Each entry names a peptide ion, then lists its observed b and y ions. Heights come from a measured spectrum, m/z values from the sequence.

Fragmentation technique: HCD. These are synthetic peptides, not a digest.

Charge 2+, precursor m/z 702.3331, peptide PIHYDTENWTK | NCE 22
147.113  4 = y1
211.144  4 = b2
248.160  6 = y2
348.203  14 = b3
511.266  3 = b4
597.265  100 = y9++
653.807  11 = y10++
893.400  6 = y7
1056.463  22 = y8
1193.522  15 = y9

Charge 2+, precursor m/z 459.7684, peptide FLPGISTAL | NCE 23
132.102  100 = y1
203.139  27 = y2
261.160  24 = b2
658.377  23 = y7
787.435  21 = b8

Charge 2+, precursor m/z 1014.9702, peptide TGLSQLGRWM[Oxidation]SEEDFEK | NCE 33
147.113  68 = y1
159.076  6 = b2
272.160  32 = b3
276.155  58 = y2
359.193  7 = b4
423.224  100 = y3
487.251  9 = b5
538.251  55 = y4
600.335  9 = b6
667.293  27 = y5
771.848  17 = y12++
796.336  8 = y6
803.862  40 = b14++
813.458  46 = b8
883.368  24 = y7
999.537  28 = b9
1146.572  17 = b10
1362.647  14 = b12
1429.605  7 = y11
1542.689  48 = y12
1606.717  20 = b14

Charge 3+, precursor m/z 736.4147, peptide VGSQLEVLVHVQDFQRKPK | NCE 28
147.113  14 = y1
157.097  10 = b2
244.166  6 = y2
372.188  6 = b4
641.854  18 = y10++
691.389  19 = y11++
747.931  32 = y12++
797.465  41 = y13++
803.489  5 = y6
861.986  100 = y14++
918.516  77 = y7
918.528  77 = y15++
982.539  12 = b17++
1026.073  16 = y17++
1046.574  10 = y8
1054.584  36 = y18++
1282.702  10 = y10

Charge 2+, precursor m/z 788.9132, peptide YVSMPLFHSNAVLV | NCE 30
118.086  8 = y1
231.170  100 = y2
263.139  94 = b2
350.171  96 = b3
481.212  5 = b4
624.298  26 = b11++
739.410  18 = y7
886.478  5 = y8
975.476  8 = b8
1096.615  61 = y10
1176.551  7 = b10
1247.588  58 = b11
1314.688  34 = y12
1346.656  62 = b12

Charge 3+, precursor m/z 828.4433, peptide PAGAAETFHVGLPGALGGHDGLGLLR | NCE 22
169.097  11 = b2
175.119  6 = y1
226.119  10 = b3
297.156  20 = b4
368.193  19 = b5
440.754  19 = y8++
491.243  5 = b10++
497.235  17 = b6
497.775  14 = y10++
519.754  7 = b11++
554.317  18 = y11++
576.296  31 = b12++
589.836  5 = y12++
598.283  10 = b7
628.414  20 = y6
666.873  100 = y14++
688.852  31 = b15++
743.441  11 = y7
745.394  54 = b16++
751.926  62 = y16++
773.904  17 = b17++
801.460  38 = y17++
802.415  20 = b18++
869.989  55 = y18++
870.944  20 = b19++
880.500  11 = y8
882.410  14 = b9
928.458  26 = b20++
937.521  11 = y9
943.523  27 = y19++
981.479  22 = b10
994.047  25 = y20++
994.543  65 = y10
1038.500  8 = b11
1058.568  35 = y21++
1094.087  25 = y22++
1107.627  8 = y11
1151.584  31 = b12
1155.105  8 = b25++
1158.116  18 = y24++
1332.738  17 = y14

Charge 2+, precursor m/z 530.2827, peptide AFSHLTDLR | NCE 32
175.119  11 = y1
219.113  10 = b2
288.203  100 = y2
306.145  1 = b3
377.714  28 = y6++
403.230  3 = y3
421.230  24 = y7++
443.204  9 = b4
494.764  10 = y8++
504.278  20 = y4
556.288  7 = b5
617.362  38 = y5
754.421  13 = y6
772.362  16 = b7
841.453  32 = y7
988.521  1 = y8

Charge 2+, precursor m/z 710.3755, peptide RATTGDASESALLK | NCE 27
147.113  49 = y1
260.197  56 = y2
373.281  14 = y3
444.318  4 = y4
488.720  15 = b10++
524.239  20 = b11++
531.350  19 = y5
580.781  23 = b12++
602.289  46 = b6
637.323  9 = b13++
673.326  5 = b7
760.358  4 = b8
818.462  39 = y8
889.401  22 = b9
976.433  12 = b10
1047.470  82 = b11
1160.554  100 = b12
1273.638  60 = b13

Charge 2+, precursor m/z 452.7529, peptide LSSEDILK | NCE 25
147.113  4 = y1
201.123  33 = b2
260.197  5 = y2
352.695  2 = y6++
373.281  3 = y3
396.211  3 = y7++
417.198  1 = b4
488.308  5 = y4
532.225  3 = b5
617.350  6 = y5
645.309  2 = b6
704.383  93 = y6
758.393  1 = b7
791.415  100 = y7

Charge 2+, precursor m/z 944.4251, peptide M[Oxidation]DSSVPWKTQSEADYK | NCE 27
147.113  4 = y1
263.070  14 = b2
310.176  26 = y2
350.102  13 = b3
425.203  4 = y3
437.134  6 = b4
496.240  5 = y4
536.202  7 = b5
676.828  21 = y11++
712.315  4 = y6
726.362  5 = y12++
813.394  19 = y14++
941.421  13 = y8
1048.477  2 = b9
1069.516  6 = y9
1176.535  2 = b10
1255.595  5 = y10
1352.648  100 = y11
1451.717  4 = y12
1578.674  17 = b14
1625.781  2 = y14
1741.737  2 = b15

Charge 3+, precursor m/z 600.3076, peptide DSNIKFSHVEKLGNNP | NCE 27
116.071  100 = y1
203.066  7 = b2
230.114  5 = y2
317.109  18 = b3
430.193  11 = b4
435.738  5 = y8++
465.227  35 = b8++
504.267  7 = y9++
514.762  12 = b9++
579.283  11 = b10++
621.317  7 = y11++
642.357  5 = y6
643.330  7 = b11++
685.365  28 = y12++
699.872  6 = b12++
705.357  3 = b6
728.383  11 = b13++
741.907  13 = y13++
771.400  23 = y7
785.405  35 = b14++
792.389  7 = b7
798.928  10 = y14++
842.426  61 = b15++
870.468  14 = y8
929.448  12 = b8

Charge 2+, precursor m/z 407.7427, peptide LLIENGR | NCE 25
175.119  1 = y1
227.175  28 = b2
232.140  1 = y2
294.659  7 = y5++
340.259  1 = b3
346.183  9 = y3
351.201  2 = y6++
469.302  1 = b4
475.226  30 = y4
588.310  100 = y5
701.394  15 = y6